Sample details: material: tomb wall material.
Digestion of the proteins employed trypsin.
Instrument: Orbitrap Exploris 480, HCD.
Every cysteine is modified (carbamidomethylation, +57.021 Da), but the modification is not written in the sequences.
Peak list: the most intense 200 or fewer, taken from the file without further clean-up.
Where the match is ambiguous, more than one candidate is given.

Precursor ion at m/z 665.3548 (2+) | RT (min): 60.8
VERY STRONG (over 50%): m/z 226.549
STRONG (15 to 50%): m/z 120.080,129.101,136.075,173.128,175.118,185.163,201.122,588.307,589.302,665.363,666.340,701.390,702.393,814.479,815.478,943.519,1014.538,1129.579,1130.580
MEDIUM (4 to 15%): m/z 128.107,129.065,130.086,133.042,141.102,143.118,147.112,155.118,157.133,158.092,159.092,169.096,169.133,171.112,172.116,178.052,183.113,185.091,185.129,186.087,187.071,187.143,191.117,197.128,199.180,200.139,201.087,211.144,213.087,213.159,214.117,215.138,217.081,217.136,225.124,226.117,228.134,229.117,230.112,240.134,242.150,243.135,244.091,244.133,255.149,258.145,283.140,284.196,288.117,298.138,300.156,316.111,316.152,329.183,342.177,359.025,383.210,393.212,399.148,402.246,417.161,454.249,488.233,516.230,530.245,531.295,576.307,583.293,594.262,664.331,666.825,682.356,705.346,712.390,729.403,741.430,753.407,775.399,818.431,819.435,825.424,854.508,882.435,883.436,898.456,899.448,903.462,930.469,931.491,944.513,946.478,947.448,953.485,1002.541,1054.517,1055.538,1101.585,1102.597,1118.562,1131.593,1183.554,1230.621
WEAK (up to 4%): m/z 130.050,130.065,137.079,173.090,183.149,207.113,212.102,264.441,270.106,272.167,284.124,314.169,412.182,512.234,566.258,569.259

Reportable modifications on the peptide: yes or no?
No, none.

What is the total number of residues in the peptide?
A total of 12 residues.

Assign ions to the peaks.
| m/z | ion |
|---|---|
| 175.118 | y1 +R |
| 402.246 | y3 +LN |
| 531.295 | y4 +E |
| 588.307 | y5 +G |
| 701.390 | y6 +I |
| 814.479 | y7 +I |
| 943.519 | y8 +E |
| 1014.538 | y9 +A |
| 1129.579 | y10 +D |
| 1230.621 | y11 +T |
| 201.122 | b2 +VT |
| 316.152 | b3 +D |
| 516.230 | b5 +AE |
| 158.092 | y1-NH3 |
| 183.113 | b2-H2O |
| 298.138 | b3-H2O |
| 173.128 | a2 |
| 488.233 | a5 |
| 270.106 | int. TDA-H2O |
| 284.196 | int. IIG |
| 288.117 | int. TDA |
| 300.156 | int. IGE |
| 314.169 | int. AEI |
| 316.111 | int. DAE |
| 417.161 | int. TDAE |
| 702.393 | y6 isotope |
| 815.478 | y7 isotope |
| 1130.580 | y10 isotope |
| 1131.593 | y10 2nd isotope |

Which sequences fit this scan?
1. VTDAEIIGELNR: 99%

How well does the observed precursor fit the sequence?
The calculated m/z is 665.3541, so the error is +1.1 ppm.

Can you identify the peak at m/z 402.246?
Ion: y3. m/z: 402.246. Corresponds to the last 3 residues (LNR), charge 1+.

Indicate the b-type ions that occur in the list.
b2, b3 and b5.

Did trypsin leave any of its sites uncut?
Missed sites: 0.